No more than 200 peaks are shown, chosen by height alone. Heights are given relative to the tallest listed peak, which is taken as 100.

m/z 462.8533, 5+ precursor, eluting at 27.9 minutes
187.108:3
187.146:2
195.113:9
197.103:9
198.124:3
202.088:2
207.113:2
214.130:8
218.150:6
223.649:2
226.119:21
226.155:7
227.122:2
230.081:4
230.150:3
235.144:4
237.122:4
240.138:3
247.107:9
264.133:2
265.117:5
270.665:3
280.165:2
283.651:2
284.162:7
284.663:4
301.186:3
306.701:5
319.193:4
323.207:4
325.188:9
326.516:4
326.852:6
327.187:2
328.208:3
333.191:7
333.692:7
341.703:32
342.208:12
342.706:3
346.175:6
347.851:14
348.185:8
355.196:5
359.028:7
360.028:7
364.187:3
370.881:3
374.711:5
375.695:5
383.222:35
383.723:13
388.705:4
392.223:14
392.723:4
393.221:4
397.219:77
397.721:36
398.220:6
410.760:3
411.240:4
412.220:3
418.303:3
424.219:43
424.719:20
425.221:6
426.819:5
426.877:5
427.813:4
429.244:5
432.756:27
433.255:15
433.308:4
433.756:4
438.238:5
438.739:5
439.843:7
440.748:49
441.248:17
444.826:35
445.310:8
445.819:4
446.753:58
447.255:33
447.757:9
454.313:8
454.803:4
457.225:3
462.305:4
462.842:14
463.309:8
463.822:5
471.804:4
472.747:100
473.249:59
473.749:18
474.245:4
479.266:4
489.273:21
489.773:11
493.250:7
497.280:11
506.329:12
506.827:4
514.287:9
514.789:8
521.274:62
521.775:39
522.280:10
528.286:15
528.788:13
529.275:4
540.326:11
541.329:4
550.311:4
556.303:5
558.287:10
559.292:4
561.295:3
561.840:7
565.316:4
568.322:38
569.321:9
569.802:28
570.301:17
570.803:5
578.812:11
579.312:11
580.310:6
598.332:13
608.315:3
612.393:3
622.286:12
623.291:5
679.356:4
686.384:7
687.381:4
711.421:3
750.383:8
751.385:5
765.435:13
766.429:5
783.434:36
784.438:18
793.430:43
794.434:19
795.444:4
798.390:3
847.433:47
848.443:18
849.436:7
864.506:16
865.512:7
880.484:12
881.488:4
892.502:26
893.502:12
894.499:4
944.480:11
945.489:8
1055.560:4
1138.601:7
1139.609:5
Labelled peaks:
mz,ion
195.113,int PP
197.103,b2-NH3
198.124,int PQ-CO
214.130,b2
218.150,y2
226.119,int PQ
226.155,int PK
227.122,int PQ 13C
237.122,int YT-CO
240.138,b4-H2O++
247.107,int YT-H2O
265.117,int YT
284.162,int PK[Carboxymethyl]
301.186,y3-CH4SO
323.207,int PPK
325.188,int PQV
333.191,b6++
346.175,int VYT-H2O
347.851,y9+++
348.185,y9+++ 13C
355.196,int PK[Carboxymethyl]A
364.187,int VYT
375.695,y6++
388.705,b7-NH3++
392.223,y7-CH4SO++
392.723,y7-CH4SO++ 13C
393.221,y7-CH4SO++ 13C2
397.219,b7++
397.721,b7++ 13C
398.220,b7++ 13C2
424.219,y7++
424.719,y7++ 13C
425.221,y7++ 13C2
429.244,y4-CH4SO
438.238,b8-NH3++
438.739,b8-NH3++ 13C
440.748,y8-CH4SO++
441.248,y8-CH4SO++ 13C
446.753,b8++
447.255,b8++ 13C
447.757,b8++ 13C2
472.747,y8++
473.249,y8++ 13C
473.749,y8++ 13C2
479.266,b4-H2O
489.273,y9-CH4SO++
489.773,y9-CH4SO++ 13C
493.250,y4
497.280,b4
521.274,y9++
521.775,y9++ 13C
522.280,y9++ 13C2
528.286,b9++
528.788,b9++ 13C
540.326,a5
541.329,a5 13C
550.311,b5-H2O
558.287,y5-CH4SO
559.292,y5-CH4SO 13C
568.322,b5
569.321,b5 13C
569.802,b10-H2O++
570.301,b10-H2O++ 13C
570.803,b10-H2O++ 13C2
578.812,b10++
579.312,b10++ 13C
580.310,int PK[Carboxymethyl]APQ
622.286,y5
623.291,y5 13C
686.384,y6-CH4SO
687.381,y6-CH4SO 13C
750.383,y6
751.385,y6 13C
765.435,a7
783.434,y7-CH4SO
784.438,y7-CH4SO 13C
793.430,b7
794.434,b7 13C
795.444,b7 13C2
847.433,y7
848.443,y7 13C
864.506,a8
865.512,a8 13C
880.484,y8-CH4SO
881.488,y8-CH4SO 13C
892.502,b8
893.502,b8 13C
894.499,b8 13C2
944.480,y8
945.489,y8 13C
1055.560,b9
1138.601,b10-H2O
1139.609,b10-H2O 13C
Best hit: GRPK[Carboxymethyl]APQVYTIPPPKEQM[Oxidation]AK [more likely than not, 75%] or another sequence or form [less likely, 25%]
Observed mass: 2309.230 Da

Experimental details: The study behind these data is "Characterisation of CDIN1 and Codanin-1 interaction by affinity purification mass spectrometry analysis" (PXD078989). Origin (species): Homo sapiens. Sample details: strain: HUDEP-2. Cleavage enzyme: trypsin. Spectra were recorded on Q Exactive using HCD fragmentation.